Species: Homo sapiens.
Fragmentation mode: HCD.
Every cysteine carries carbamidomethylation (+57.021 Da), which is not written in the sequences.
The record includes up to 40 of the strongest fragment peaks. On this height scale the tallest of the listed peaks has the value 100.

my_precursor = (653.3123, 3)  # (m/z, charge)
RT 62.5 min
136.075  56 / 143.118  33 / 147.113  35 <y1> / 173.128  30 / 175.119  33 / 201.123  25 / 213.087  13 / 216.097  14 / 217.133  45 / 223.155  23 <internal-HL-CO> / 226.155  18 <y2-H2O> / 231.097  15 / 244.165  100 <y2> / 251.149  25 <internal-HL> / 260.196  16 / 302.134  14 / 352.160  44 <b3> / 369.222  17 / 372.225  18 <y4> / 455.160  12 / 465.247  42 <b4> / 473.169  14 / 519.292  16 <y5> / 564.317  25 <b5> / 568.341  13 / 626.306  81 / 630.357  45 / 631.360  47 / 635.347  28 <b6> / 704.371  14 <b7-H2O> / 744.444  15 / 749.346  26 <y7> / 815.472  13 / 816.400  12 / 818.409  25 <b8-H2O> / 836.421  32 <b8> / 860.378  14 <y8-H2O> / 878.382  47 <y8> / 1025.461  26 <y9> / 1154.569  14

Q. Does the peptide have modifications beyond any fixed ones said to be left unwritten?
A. None to report.

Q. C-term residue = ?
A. K = lysine.

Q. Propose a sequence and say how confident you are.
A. VDHLVASNPFEDDFGAPK
Probability: 0.99

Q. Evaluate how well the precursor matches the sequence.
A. m/z calculated: 653.3145. Resulting error: -3.4 ppm.

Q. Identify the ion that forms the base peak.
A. The peak at m/z 244.165 is the ion y2, which here means the last 2 residues (PK), charge 1+.